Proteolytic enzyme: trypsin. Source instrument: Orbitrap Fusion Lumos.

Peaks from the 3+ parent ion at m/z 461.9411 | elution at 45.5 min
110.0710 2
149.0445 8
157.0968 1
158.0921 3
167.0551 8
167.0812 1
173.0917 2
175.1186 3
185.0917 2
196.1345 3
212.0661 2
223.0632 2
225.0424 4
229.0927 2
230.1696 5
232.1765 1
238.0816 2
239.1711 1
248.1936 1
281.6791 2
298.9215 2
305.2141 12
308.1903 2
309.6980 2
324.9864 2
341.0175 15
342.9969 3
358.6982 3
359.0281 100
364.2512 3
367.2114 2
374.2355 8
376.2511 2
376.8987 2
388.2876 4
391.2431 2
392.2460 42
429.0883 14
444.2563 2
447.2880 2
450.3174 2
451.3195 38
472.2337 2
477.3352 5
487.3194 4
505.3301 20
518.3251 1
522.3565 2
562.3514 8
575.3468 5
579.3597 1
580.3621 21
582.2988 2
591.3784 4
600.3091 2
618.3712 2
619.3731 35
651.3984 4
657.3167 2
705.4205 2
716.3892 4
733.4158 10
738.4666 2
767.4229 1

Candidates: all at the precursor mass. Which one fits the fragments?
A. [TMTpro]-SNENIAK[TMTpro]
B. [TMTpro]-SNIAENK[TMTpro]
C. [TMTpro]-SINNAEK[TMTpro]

C, peptide [TMTpro]-SINNAEK[TMTpro]. b and y ion matches: 3 for A, 3 for B and 7 for C.

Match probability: 99%
Interpreted peaks:
- int. NN, 229.0927
- y2-H2O 2+, 281.6791
- cleaved tag, 305.2141
- a1, 364.2512
- b1, 392.2460
- y1, 451.3195
- a2, 477.3352
- b2-H2O, 487.3194
- b2, 505.3301
- y2-H2O, 562.3514
- y2, 580.3621
- a3, 591.3784
- b3, 619.3731
- y3, 651.3984
- a4, 705.4205
- b4-NH3, 716.3892
- b4, 733.4158